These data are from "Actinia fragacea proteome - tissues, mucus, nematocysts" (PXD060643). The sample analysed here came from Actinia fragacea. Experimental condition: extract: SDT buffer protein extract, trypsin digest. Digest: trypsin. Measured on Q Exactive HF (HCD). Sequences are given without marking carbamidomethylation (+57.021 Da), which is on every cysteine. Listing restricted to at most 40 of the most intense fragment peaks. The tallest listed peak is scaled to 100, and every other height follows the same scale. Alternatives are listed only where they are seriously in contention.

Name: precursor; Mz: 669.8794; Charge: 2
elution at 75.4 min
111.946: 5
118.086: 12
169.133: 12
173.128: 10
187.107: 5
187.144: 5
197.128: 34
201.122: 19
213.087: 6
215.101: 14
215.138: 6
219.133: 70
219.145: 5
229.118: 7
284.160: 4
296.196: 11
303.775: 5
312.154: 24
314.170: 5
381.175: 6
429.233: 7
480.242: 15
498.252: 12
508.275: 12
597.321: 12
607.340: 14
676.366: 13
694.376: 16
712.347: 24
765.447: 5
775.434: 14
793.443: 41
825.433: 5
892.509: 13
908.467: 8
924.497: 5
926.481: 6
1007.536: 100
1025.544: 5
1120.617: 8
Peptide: VPVPDVSVVDLTV - high, 98%
Formula: C61H103N13O20
Error: +0.0 ppm
Bonds covered: 10 of 12
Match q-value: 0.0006
From protein: Glyceraldehyde-3-phosphate dehydrogenase (LOC116300146, A0A6P8I9T7)
Residues: 234-246
Neutral mass: 1337.744 Da
Peptide ends: one end was not made by the enzyme
Annotated peaks:
111.946: 5 (n/a)
118.086: 12 (y1)
169.133: 12 (a2)
173.128: 10 (n/a)
187.107: 5 (int(VS))
187.144: 5 (int(LT-CO))
197.128: 34 (b2)
201.122: 19 (y2-H2O)
213.087: 6 (int(PD))
215.101: 14 (int(DV))
215.138: 6 (int(LT))
219.133: 70 (y2)
219.145: 5 (n/a)
229.118: 7 (int(DL))
284.160: 4 (n/a)
296.196: 11 (b3)
303.775: 5 (n/a)
312.154: 24 (int(VPD))
314.170: 5 (int(VVD))
381.175: 6 (n/a)
429.233: 7 (y4-H2O)
480.242: 15 (n/a)
498.252: 12 (int(PDVSV))
508.275: 12 (b5)
597.321: 12 (int(PDVSVV))
607.340: 14 (b6)
676.366: 13 (b7-H2O)
694.376: 16 (b7)
712.347: 24 (n/a)
765.447: 5 (a8)
775.434: 14 (b8-H2O)
793.443: 41 (b8)
825.433: 5 (n/a)
892.509: 13 (b9)
908.467: 8 (n/a)
924.497: 5 (n/a)
926.481: 6 (n/a)
1007.536: 100 (b10)
1025.544: 5 (y10-H2O)
1120.617: 8 (b11)